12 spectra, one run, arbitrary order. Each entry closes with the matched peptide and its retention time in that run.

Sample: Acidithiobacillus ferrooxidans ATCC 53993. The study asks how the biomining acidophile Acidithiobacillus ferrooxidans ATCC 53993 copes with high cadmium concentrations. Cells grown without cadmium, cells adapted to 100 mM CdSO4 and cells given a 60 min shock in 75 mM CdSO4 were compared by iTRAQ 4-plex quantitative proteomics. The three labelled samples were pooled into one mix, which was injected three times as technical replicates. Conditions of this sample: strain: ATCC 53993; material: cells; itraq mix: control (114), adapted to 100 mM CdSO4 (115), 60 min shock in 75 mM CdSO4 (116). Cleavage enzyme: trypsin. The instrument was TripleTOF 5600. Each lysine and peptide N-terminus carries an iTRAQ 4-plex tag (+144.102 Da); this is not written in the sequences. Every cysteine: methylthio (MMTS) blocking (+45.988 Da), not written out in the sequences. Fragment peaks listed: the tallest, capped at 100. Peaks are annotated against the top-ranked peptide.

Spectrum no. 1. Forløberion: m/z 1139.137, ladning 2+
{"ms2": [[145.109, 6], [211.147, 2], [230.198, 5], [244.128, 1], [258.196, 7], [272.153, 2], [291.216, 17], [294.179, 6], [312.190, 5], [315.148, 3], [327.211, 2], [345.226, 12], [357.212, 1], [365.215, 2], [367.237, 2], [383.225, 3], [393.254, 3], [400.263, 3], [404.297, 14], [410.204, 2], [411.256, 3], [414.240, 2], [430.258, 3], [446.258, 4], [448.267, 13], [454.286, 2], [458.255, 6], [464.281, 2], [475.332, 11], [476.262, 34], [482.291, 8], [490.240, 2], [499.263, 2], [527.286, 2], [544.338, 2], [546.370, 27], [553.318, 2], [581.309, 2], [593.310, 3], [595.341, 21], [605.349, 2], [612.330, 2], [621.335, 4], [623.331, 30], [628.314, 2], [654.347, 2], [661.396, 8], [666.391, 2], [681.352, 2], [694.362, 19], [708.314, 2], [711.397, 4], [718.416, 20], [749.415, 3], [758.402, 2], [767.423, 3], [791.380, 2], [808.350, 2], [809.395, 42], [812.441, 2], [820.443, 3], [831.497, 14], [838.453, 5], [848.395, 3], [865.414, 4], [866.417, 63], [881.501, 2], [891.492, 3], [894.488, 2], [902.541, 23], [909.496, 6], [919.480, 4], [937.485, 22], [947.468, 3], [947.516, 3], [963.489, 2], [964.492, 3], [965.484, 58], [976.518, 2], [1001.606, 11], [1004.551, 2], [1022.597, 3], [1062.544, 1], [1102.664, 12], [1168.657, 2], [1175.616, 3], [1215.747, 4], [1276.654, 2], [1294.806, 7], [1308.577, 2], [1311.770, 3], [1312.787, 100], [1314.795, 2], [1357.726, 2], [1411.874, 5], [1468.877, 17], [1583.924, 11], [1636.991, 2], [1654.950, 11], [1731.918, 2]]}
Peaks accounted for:
1312.787: y12
866.417: b7
965.484: b8
809.395: b6
476.262: b3
623.331: b4
546.370: y4
902.541: y8
937.485: a8
595.341: a4
718.416: y6
694.362: b5
291.216: y1
1468.877: y14
831.497: y7
404.297: y2
448.267: a3
1102.664: y10
345.226: b2
1583.924: y15
1654.950: y16
475.332: y3
1001.606: y9
661.396: y5
482.291: int PLTVA
258.196: b1
458.255: b3-H2O
145.109: intact tag
294.179: int PLT-H2O
312.190: int PLT
1411.874: y13
230.198: a1
1215.747: y11
848.395: b7-H2O
947.468: b8-H2O
411.256: int VPLT
1175.616: b10
1276.654: b11
1357.726: b12-H2O
327.211: b2-H2O
791.380: b6-H2O
1731.918: b16
1062.544: b9
Peptide call: ISMFADGVPLTVALGDAALK
Conf.: very high
Retention time: 170.2 min

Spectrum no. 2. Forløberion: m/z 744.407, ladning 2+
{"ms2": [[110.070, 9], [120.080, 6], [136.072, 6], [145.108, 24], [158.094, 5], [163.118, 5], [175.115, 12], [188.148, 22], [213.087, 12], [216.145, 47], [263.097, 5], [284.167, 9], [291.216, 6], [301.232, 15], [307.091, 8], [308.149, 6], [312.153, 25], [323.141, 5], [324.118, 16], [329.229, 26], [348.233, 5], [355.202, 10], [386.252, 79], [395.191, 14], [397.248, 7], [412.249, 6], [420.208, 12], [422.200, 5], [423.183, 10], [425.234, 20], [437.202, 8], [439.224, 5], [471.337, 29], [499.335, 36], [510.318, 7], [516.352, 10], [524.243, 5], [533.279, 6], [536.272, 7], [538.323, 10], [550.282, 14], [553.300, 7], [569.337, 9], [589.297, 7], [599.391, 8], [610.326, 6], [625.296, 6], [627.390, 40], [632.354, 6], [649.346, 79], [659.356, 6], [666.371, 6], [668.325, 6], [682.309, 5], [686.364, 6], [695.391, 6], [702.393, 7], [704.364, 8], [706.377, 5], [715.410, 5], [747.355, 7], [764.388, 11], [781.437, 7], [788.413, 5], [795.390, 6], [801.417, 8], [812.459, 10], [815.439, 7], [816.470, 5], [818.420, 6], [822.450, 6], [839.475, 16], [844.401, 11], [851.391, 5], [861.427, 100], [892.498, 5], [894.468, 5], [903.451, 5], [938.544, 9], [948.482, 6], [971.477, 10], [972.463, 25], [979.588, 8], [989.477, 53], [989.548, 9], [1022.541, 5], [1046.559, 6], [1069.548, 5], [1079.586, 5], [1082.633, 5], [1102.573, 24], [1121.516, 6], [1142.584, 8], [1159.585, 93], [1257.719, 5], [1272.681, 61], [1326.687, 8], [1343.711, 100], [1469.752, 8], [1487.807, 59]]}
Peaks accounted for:
861.427: y7
1159.585: y10
649.346: y5
386.252: b3
1272.681: y11
1487.807: p
989.477: y8
216.145: b1
627.390: b5
499.335: b4
471.337: a4
329.229: b2
972.463: y8-NH3
312.153: int PDV
1102.573: y9
145.108: intact tag
188.148: a1
839.475: b7
324.118: y2
301.232: a2
550.282: y4
213.087: int PD
175.115: y1
844.401: y7-NH3
764.388: y6
538.323: int PDVLL
971.477: y8-H2O
938.544: b8
307.091: y2-NH3
1142.584: y10-NH3
437.202: y3
747.355: y6-NH3
822.450: b7-NH3
158.094: y1-NH3
Peptide call: AIGIQPDVLLCR
Conf.: very high
Retention time: 133.7 min

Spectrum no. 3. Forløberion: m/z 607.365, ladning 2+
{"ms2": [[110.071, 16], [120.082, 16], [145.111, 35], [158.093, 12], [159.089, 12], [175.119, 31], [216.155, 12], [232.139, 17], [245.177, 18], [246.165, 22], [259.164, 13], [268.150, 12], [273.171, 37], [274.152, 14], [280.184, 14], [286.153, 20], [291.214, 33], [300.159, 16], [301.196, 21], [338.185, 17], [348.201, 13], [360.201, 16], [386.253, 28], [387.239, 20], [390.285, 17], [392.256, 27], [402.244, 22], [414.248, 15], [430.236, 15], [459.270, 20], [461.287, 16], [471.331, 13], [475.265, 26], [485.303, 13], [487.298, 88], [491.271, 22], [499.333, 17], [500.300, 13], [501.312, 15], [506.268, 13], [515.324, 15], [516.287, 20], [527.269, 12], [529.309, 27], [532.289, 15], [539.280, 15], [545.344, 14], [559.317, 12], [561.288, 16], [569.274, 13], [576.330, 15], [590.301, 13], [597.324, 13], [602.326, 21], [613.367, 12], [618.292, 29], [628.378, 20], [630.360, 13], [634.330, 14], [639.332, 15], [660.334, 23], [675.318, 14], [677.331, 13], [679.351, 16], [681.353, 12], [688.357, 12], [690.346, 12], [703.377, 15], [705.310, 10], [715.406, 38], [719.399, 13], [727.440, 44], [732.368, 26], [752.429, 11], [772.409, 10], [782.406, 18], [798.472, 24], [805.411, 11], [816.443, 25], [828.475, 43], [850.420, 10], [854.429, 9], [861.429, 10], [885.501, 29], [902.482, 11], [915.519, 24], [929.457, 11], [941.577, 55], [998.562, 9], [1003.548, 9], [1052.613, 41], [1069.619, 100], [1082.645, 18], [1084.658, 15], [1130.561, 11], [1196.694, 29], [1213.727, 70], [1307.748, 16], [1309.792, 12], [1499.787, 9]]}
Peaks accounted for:
487.298: y4
941.577: y8
727.440: b5
715.406: y6
273.171: b1
145.111: intact tag
175.119: y1
386.253: b2
798.472: b6
602.326: y5
286.153: y2-NH3
245.177: a1
499.333: b3
158.093: y1-NH3
Peptide call: QLLLDAIQR
Conf.: very high
Retention time: 95.9 min

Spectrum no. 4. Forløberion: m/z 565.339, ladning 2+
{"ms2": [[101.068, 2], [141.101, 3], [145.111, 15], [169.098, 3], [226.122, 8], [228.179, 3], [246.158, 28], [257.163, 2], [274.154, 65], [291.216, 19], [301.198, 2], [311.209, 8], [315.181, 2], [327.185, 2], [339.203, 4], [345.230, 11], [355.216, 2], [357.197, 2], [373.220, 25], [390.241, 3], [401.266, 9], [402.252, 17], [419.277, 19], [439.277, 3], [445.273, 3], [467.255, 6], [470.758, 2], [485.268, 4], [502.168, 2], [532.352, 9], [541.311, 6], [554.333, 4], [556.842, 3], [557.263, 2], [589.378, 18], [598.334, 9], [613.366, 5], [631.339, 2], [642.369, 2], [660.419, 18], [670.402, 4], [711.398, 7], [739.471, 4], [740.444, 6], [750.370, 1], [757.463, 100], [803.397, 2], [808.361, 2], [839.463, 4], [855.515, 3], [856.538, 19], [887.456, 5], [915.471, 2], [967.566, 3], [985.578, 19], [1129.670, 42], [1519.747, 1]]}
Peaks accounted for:
757.463: y6
274.154: b1
246.158: a1
373.220: b2
291.216: y1
419.277: y2
856.538: y7
589.378: y4
660.419: y5
402.252: y2-NH3
345.230: a2
532.352: y3
401.266: y2-H2O
598.334: b5
740.444: y6-NH3
541.311: b4
839.463: b7
339.203: int PAGI
141.101: int PA-CO
169.098: int PA
556.842: p-NH3(2+)
355.216: b2-H2O
Peptide call: EVPAGIQK
Conf.: very high
Retention time: 44.7 min

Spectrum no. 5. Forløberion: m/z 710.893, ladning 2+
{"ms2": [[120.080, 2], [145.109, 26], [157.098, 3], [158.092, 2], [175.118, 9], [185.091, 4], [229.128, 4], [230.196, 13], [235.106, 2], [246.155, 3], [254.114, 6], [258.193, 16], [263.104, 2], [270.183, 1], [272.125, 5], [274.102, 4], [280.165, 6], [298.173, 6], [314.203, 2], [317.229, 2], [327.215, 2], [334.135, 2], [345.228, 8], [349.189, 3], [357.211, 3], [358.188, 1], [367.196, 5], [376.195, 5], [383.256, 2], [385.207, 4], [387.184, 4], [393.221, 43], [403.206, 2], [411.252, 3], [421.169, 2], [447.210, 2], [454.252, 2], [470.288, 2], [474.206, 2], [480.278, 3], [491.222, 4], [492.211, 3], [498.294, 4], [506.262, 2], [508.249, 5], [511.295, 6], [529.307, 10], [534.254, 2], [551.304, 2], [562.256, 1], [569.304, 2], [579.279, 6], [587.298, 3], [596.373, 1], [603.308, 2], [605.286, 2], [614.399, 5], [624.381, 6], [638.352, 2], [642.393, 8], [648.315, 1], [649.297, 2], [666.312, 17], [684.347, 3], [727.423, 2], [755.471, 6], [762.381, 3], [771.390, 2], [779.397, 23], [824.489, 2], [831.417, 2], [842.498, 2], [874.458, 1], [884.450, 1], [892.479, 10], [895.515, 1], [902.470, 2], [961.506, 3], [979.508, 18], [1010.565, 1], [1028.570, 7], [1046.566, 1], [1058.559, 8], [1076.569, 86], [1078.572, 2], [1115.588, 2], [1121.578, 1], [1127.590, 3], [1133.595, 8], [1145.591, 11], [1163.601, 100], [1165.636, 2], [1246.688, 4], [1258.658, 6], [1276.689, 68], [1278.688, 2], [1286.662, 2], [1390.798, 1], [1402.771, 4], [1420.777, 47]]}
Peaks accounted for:
1163.601: y11
1076.569: y10
1420.777: p
393.221: y3
145.109: intact tag
779.397: y7
979.508: y9
666.312: y6
258.193: b1
230.196: a1
1145.591: y11-H2O
529.307: b4
892.479: y8
175.118: y1
1058.559: y10-H2O
345.228: b2
642.393: b5
1028.570: b9
298.173: int PSI
624.381: b5-H2O
755.471: b6
280.165: int PSI-H2O
254.114: int SPS-H2O
579.279: y5
511.295: b4-H2O
508.249: y4
614.399: a5
376.195: y3-NH3
272.125: int SPS
385.207: int SPSI
185.091: int SP
229.128: y2-NH3
1246.688: b11
387.184: int LSAD
274.102: int SAD
491.222: y4-NH3
762.381: y7-NH3
246.155: y2
961.506: y9-H2O
157.098: int SP-CO
824.489: b7-H2O
120.080: imm(F)
649.297: y6-NH3
317.229: a2
842.498: b7
327.215: b2-H2O
421.169: int SADF
158.092: y1-NH3
314.203: int SIL
874.458: y8-H2O
648.315: y6-H2O
562.256: y5-NH3
1010.565: b9-H2O
Peptide call: ISPSILSADFAR
Conf.: very high
Retention time: 113.3 min

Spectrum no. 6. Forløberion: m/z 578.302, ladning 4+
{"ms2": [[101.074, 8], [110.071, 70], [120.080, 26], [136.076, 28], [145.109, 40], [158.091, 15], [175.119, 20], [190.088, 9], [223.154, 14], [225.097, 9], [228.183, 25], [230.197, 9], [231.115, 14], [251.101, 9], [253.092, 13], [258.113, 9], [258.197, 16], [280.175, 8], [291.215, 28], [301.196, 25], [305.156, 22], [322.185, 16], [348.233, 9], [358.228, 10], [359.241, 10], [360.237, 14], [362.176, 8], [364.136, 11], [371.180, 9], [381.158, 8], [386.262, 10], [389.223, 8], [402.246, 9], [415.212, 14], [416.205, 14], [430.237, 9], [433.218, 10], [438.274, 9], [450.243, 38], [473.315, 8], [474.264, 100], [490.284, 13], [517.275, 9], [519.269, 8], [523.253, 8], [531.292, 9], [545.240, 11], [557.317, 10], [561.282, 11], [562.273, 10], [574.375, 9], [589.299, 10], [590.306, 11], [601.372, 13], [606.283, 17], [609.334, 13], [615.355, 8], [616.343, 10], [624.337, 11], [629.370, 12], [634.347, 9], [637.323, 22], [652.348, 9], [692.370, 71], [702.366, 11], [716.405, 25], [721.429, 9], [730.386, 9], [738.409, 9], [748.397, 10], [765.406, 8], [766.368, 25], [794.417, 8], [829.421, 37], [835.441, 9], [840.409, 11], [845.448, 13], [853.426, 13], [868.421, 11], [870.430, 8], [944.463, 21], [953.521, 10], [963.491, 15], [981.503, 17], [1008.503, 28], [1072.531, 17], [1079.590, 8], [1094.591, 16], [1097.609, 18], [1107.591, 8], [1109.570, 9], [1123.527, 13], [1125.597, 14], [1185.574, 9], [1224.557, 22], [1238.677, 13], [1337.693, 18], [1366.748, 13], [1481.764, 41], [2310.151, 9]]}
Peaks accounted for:
474.264: b3
692.370: y5
110.071: imm(H)
1481.764: b10
145.109: intact tag
450.243: y3
829.421: y6
136.076: imm(Y)
120.080: imm(F)
766.368: b5
305.156: y2-NH3
637.323: b4
944.463: y7
175.119: y1
1097.609: a7
1072.531: y8
258.197: b1
322.185: y2
158.091: y1-NH3
1125.597: b7
415.212: y6(2+)
360.237: int SK
253.092: int DH
601.372: int SKLQ
1366.748: b9
609.334: a4
1238.677: b8
629.370: int KLQD
561.282: y4-H2O
433.218: y3-NH3
359.241: b2
1185.574: y9
230.197: a1
225.097: int DH-CO
1107.591: b7-H2O
473.315: int SKL
Peptide call: LTDYESKLQDHIEQFR
Conf.: very high
Retention time: 109.3 min

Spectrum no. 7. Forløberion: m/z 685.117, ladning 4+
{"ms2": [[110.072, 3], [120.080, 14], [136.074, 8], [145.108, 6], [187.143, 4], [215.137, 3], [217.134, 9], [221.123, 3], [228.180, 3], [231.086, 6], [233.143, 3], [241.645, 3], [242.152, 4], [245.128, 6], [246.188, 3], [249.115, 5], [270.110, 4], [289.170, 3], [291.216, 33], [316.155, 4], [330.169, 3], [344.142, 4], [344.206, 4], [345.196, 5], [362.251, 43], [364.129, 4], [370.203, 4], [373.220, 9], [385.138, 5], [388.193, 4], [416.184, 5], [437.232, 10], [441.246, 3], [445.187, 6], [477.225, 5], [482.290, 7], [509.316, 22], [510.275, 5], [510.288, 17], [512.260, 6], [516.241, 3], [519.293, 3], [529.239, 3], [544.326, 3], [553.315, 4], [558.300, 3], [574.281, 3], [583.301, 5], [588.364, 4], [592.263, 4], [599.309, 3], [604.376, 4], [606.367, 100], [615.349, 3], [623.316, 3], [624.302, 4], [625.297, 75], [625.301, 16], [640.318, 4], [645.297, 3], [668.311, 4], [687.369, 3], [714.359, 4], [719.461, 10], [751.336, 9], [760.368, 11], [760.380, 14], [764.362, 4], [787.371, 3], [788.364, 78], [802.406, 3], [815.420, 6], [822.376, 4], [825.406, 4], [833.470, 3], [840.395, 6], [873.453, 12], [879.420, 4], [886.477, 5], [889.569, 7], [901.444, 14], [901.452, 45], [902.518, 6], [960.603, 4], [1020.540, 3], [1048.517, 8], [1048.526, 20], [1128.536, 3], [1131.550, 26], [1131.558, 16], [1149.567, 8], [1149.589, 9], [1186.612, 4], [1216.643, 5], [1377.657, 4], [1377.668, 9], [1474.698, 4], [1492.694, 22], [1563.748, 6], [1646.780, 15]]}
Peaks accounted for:
606.367: y4
788.364: b5
901.452: b6
362.251: y2
291.216: y1
1492.694: b11
509.316: y3
1048.526: b7
625.301: b4
1131.558: b8-H2O
1646.780: b13-H2O
120.080: imm(F)
873.453: a6
760.368: a5
719.461: y5
1377.668: b10
373.220: b2
217.134: int PF-CO
1149.567: b8
136.074: imm(Y)
889.569: y7
482.290: a3
145.108: intact tag
245.128: int PF
1563.748: b12
510.275: b3
187.143: int TL-CO
588.364: y4-H2O
1474.698: b11-H2O
344.142: int LDD
960.603: y8
215.137: int TL
529.239: int HDYI
110.072: imm(H)
Peptide call: VEHDYIFTLDDATLAGLLPFAK
Conf.: very high
Retention time: 183.1 min

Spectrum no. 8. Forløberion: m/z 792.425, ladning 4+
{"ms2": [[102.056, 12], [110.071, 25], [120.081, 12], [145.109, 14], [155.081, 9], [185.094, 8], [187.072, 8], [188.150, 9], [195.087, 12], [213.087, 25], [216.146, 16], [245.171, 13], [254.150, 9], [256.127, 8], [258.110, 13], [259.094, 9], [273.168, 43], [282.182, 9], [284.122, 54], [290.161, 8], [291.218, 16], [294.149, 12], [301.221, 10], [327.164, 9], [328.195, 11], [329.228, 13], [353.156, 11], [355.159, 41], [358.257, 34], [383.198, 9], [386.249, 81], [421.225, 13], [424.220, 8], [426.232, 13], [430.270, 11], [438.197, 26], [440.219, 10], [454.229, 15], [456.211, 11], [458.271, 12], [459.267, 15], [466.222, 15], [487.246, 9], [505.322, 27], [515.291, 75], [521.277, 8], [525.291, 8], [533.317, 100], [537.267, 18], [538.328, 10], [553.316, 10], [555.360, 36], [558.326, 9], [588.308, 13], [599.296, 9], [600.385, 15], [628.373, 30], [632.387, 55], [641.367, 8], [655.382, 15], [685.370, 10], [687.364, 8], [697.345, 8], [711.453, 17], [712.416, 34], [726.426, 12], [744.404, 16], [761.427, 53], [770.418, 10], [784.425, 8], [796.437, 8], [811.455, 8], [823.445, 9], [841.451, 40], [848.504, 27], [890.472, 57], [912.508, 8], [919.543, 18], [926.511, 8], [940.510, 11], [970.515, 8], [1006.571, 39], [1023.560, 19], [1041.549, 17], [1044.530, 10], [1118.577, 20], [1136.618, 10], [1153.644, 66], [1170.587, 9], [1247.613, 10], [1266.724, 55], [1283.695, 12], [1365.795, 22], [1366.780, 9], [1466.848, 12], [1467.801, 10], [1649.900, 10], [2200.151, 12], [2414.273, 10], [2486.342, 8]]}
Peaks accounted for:
533.317: b4
386.249: b3
1153.644: y11
890.472: b7
632.387: b5
1266.724: y12
284.122: int PDA
761.427: b6
273.168: b2
355.159: int PDAA
1006.571: y10
555.360: y5
358.257: a3
848.504: y8
505.322: a4
213.087: int PD
110.071: imm(H)
1365.795: y13
1118.577: b9
919.543: y9
711.453: y7
145.109: intact tag
258.110: int DAA
245.171: a2
1466.848: y14
120.081: imm(F)
195.087: int HG
102.056: imm(E)
328.195: y3-NH3
353.156: int SAHG
538.328: y5-NH3
1247.613: b10
1136.618: y11-NH3
282.182: int PIA
254.150: int GVP
187.072: int DA
796.437: y16-NH3(2+)
Peptide call: GAIFVEELDEVPDAATVIFSAHGVPIAVR
Conf.: very high
Retention time: 186.9 min

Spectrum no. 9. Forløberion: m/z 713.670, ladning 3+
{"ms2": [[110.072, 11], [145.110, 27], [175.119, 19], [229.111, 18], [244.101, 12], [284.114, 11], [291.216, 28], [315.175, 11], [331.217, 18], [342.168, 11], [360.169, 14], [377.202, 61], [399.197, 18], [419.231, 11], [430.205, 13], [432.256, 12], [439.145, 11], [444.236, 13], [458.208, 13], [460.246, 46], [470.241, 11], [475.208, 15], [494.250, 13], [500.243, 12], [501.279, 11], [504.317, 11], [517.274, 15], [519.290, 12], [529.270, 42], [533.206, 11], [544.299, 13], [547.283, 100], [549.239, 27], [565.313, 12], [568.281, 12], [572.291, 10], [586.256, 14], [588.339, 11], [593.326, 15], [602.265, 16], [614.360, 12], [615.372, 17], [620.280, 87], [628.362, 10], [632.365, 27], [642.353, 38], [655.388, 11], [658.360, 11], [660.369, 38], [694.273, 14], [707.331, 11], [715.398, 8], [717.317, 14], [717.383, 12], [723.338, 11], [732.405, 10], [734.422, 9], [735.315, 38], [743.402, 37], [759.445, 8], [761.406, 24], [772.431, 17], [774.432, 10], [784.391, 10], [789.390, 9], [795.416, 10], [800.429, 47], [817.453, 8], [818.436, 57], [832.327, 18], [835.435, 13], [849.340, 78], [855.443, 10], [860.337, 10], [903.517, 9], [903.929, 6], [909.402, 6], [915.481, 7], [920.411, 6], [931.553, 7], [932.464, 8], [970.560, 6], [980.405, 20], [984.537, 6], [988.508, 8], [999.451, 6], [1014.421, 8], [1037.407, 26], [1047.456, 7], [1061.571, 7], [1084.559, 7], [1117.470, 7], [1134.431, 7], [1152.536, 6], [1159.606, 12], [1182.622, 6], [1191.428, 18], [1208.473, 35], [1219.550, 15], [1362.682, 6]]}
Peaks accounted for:
547.283: b4
620.280: y6
849.340: y8
377.202: y3
818.436: b7
800.429: b7-H2O
460.246: b3
529.270: b4-H2O
735.315: y7
660.369: b5
642.353: b5-H2O
743.402: b6-H2O
1208.473: y12
145.110: intact tag
549.239: y5
1037.407: y10
761.406: b6
980.405: y9
175.119: y1
832.327: y8-NH3
602.265: y6-H2O
360.169: y3-NH3
432.256: a3
519.290: a4
1159.606: b11
1084.559: b10-H2O
1134.431: y11-NH3
Peptide call: VSESLTGIGNGMNDAGDAMR
Conf.: very high
Retention time: 92.6 min

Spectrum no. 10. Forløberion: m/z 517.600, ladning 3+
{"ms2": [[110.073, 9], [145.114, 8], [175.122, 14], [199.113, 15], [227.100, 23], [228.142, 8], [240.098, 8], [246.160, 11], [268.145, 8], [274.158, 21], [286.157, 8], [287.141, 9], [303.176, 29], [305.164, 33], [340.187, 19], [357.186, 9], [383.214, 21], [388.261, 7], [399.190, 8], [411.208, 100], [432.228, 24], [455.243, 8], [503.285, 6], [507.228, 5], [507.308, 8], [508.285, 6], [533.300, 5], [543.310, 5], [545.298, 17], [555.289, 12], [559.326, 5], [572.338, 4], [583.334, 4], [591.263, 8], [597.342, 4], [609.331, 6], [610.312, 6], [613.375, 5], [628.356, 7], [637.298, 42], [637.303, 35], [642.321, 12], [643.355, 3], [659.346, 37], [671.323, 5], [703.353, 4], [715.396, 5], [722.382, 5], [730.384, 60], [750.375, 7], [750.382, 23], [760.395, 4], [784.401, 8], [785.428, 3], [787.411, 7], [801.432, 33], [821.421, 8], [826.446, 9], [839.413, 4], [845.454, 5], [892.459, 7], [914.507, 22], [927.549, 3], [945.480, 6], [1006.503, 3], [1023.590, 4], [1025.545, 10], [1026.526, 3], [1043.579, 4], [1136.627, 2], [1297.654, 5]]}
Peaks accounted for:
411.208: b2
730.384: y6
659.346: y5
637.303: b4
801.432: y7
303.176: y2
432.228: y3
227.100: int PE
750.382: b5
914.507: y8
383.214: a2
340.187: int PEL
545.298: y4
175.122: y1
642.321: y5-NH3
246.160: a1
1025.545: y9-H2O
357.186: y6-NH3(2+)
110.073: imm(H)
821.421: b6
784.401: y7-NH3
892.459: b7
1006.503: b8
1026.526: y9-NH3
Peptide call: EHPELAANIEQR
Conf.: very high
Retention time: 48.2 min

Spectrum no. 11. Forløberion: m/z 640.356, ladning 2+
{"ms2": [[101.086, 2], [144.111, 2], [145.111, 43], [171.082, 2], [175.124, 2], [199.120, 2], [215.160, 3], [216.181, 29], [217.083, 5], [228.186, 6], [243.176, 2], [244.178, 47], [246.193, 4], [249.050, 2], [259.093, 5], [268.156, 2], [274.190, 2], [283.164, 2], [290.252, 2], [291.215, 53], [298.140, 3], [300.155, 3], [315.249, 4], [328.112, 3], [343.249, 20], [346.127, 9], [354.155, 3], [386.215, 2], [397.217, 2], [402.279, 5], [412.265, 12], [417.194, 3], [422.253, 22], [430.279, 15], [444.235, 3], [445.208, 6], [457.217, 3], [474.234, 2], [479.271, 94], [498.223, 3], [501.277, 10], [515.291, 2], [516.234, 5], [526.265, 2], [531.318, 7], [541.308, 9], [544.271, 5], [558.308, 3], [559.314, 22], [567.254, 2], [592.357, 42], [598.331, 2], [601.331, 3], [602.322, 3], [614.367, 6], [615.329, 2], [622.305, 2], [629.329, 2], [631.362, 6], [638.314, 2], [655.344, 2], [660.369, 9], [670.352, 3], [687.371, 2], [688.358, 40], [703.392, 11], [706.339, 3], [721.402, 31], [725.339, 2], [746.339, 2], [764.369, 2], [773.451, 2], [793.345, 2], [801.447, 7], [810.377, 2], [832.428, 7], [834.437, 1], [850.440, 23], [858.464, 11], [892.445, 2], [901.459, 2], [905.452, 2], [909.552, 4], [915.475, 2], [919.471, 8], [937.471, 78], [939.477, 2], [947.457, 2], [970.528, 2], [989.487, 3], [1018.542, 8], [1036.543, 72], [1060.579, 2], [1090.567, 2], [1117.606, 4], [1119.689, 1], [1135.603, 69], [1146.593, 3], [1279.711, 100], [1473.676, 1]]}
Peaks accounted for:
1279.711: p
479.271: y3
937.471: y7
1036.543: y8
291.215: y1
244.178: b1
592.357: y4
688.358: b5
721.402: y5
216.181: a1
850.440: y6
422.253: y2
559.314: b4
343.249: b2
430.279: b3
412.265: b3-H2O
858.464: b7
703.392: y5-H2O
660.369: a5
541.308: b4-H2O
919.471: y7-H2O
1018.542: y8-H2O
832.428: y6-H2O
801.447: b6
631.362: p-H2O(2+)
259.093: int EE
402.279: a3
315.249: a2
989.487: b8
670.352: b5-H2O
300.155: int EIG
274.190: y1-NH3
773.451: a6
Peptide call: VVSEEIGMK
Conf.: very high
Retention time: 61.5 min

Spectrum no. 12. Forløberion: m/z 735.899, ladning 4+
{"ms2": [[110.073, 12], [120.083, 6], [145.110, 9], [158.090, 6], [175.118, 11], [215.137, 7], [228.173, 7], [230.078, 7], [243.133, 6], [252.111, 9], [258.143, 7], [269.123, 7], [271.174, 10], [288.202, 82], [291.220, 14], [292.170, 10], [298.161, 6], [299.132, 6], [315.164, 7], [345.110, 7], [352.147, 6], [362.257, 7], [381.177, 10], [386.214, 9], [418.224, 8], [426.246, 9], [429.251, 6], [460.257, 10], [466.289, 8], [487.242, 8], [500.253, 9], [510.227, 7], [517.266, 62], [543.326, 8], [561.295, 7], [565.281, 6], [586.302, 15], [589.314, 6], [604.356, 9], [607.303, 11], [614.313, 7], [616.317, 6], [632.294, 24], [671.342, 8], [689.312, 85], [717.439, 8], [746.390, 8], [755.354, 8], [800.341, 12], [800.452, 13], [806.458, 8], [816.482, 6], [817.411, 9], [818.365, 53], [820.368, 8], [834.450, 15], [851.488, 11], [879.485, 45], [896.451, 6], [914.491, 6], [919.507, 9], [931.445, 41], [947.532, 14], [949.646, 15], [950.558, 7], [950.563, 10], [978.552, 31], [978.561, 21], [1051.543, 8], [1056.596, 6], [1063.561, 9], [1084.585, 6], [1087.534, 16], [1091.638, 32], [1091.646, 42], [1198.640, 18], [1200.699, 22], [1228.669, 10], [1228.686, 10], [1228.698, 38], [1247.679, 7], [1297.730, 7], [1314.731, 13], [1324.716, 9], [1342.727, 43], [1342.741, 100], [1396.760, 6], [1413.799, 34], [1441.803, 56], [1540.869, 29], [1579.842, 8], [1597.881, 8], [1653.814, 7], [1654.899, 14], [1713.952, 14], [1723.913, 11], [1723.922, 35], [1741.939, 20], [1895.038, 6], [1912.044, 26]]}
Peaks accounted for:
1342.741: b10
288.202: y2
517.266: y5
1441.803: b11
879.485: b6
1091.646: b8
1228.698: b9
1723.922: b15-H2O
1540.869: b12
1912.044: b17
1200.699: a9
978.561: b7
1741.939: b15
1654.899: b14
1713.952: a15
947.532: b17-H2O(2+)
110.073: imm(H)
800.341: y8-NH3
175.118: y1
851.488: a6
607.303: b5
292.170: b1
460.257: y4
271.174: y2-NH3
919.507: b16-NH3(2+)
1324.716: b10-H2O
500.253: y5-NH3
418.224: b3-H2O
1597.881: b13
230.078: int GGD
950.558: a7
258.143: int GSI
215.137: int LE-CO
315.164: int GGSI
1895.038: b17-NH3
243.133: int LE
158.090: y1-NH3
120.083: imm(F)
Peptide call: FGSGNKVLHNVVGGSIGVLEGNGGDLR
Conf.: very high
Retention time: 121.7 min